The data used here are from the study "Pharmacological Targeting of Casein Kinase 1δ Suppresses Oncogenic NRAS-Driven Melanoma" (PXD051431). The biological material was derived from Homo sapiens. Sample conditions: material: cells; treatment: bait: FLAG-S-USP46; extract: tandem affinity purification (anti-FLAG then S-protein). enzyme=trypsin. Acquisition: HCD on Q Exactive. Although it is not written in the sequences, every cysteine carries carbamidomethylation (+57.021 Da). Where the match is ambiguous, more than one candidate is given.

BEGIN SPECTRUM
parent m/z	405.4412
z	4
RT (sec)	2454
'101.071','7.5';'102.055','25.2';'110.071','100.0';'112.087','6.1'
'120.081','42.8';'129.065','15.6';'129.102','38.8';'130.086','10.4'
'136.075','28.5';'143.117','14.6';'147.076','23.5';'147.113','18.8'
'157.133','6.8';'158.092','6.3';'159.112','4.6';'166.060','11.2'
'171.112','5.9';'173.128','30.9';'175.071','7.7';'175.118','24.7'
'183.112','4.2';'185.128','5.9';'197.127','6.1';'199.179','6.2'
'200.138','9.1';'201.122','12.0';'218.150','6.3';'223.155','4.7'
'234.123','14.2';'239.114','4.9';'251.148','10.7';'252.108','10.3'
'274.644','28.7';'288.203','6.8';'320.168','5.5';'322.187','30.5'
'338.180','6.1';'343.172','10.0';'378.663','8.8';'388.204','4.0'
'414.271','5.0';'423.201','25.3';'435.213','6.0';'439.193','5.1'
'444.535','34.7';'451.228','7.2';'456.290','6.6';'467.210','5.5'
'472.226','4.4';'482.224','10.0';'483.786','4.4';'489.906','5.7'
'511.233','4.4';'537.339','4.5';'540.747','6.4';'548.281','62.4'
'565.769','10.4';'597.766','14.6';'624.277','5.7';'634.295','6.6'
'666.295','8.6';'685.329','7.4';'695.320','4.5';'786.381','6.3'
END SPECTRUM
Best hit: SSIHNFM[Oxidation]THPEFR (0.99)
Modifications: oxidation on M7; Elemental formula: C71H103N21O21S; Calculated monoisotopic mass: 1617.7358 Da; Matched intensity: 66%; Backbone bonds with an ion: 12 of 12; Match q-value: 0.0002; From protein: Plasma membrane calcium-transporting ATPase 1 (ATP2B1, P20020); Species: Homo sapiens; Observed mass: 1617.736 Da; Order taken from the database: none
Marked peaks: imm. E (102.055) | imm. H (110.071) | imm. R-NH3 (112.087) | imm. F (120.081) | a2 (147.076) | y1-NH3 (158.092) | SI-CO internal (173.128) | b2 (175.071) | y1 (175.118) | SI-H2O internal (183.112) | SI internal (201.122) | IH-CO internal (223.155) | TH internal (239.114) | IH internal (251.148) | HN internal (252.108) | y4++ (274.644) | SIH-H2O internal (320.168) | y2 (322.187) | SIH internal (338.180) | y5++ (343.172) | y7-CH4SO++ (435.213) | y10+++ (444.535) | y3 (451.228) | y7++ (467.210) | b12+++ (482.224) | y12+++ (511.233) | y8++ (540.747) | y4 (548.281) | y9-CH4SO++ (565.769) | y9++ (597.766) | y10-CH4SO++ (634.295) | y10++ (666.295) | y5 (685.329) | y6 (786.381)